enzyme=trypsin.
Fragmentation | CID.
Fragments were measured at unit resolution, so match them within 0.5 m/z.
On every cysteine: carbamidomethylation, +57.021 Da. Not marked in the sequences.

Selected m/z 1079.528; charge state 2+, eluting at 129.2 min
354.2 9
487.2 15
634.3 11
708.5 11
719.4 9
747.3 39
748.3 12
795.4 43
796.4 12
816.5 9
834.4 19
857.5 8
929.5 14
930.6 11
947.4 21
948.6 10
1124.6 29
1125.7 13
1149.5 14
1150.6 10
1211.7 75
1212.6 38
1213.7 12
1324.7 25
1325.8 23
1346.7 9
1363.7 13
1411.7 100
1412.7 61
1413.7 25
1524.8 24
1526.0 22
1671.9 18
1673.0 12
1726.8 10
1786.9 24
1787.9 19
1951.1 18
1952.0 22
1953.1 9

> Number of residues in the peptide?
Residue count: 18.

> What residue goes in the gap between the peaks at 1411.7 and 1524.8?
Here the gap is 113.1, a match for leucine or isoleucine (L/I) with its residue mass of 113.1.

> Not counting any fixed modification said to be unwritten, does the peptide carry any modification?
The answer is no.

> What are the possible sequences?
HAYDFISLSDTISYLEQR
Estimated confidence: 0.99

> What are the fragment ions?
1411.7 [y12], 1211.7 [y10], 1412.7 [y12 isotope], 795.4 [y6], 747.3 [b6], 1212.6 [y10 isotope], 1124.6 [y9], 1324.7 [y11], 1786.9 [y15], 1524.8 [y13], 1325.8 [y11 isotope], 1526.0 [y13 isotope], 947.4 [b8], 1787.9 [y15 isotope], 834.4 [b7], 1671.9 [y14], 487.2 [b4], 1149.5 [b10], 929.5 [b8-18], 1363.7 [b12], 1125.7 [y9 isotope], 796.4 [y6 isotope], 1673.0 [y14 isotope], 748.3 [b6 isotope], 708.5 [y5], 634.3 [b5], 948.6 [b8 isotope], 1726.8 [b15], 1150.6 [b10 isotope], 719.4 [a6], 816.5 [b7-18], 354.2 [b3-18]

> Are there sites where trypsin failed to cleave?
No missed cleavages.

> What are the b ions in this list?
b4, b5, b6, b7, b8, b10, b12 and b15.